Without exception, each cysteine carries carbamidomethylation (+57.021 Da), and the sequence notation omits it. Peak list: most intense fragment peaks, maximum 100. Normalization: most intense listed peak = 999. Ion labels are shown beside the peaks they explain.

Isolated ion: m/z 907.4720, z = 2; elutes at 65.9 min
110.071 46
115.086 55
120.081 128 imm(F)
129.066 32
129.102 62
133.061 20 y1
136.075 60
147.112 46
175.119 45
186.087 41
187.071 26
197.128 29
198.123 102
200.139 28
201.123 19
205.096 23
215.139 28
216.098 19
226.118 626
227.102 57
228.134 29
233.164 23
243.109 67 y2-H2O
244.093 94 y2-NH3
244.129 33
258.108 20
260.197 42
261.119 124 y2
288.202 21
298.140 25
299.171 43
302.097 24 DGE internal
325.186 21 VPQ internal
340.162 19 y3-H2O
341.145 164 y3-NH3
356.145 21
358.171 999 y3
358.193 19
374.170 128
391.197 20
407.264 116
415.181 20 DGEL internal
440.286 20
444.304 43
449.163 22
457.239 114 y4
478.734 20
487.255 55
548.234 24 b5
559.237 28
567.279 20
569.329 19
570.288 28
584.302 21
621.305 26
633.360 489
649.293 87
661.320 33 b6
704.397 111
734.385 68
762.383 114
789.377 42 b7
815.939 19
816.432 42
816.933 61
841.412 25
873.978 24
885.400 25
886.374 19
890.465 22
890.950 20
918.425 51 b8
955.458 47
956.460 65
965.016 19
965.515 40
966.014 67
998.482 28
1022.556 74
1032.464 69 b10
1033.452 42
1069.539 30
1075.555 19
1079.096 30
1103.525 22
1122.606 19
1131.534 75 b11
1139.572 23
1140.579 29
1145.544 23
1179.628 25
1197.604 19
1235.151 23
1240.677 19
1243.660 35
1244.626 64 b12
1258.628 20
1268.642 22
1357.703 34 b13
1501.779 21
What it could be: {"VFDGELQEGGVLIVPQN": 0.99}
Modifications: none; Elemental formula: C81H128N20O27; Matched intensity: 35%; Cleavages seen: 11 of 16; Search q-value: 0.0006; Protein match: Glycinin G2 (GY2, P04405); Protein positions: 391-407; Observed mass: 1812.929 Da; Residues the ladder does not order: V1-E5

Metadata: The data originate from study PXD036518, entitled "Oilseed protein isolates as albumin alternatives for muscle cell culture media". The proteins were cleaved with trypsin. MS instrument: Orbitrap Exploris 480 | fragmentation: HCD.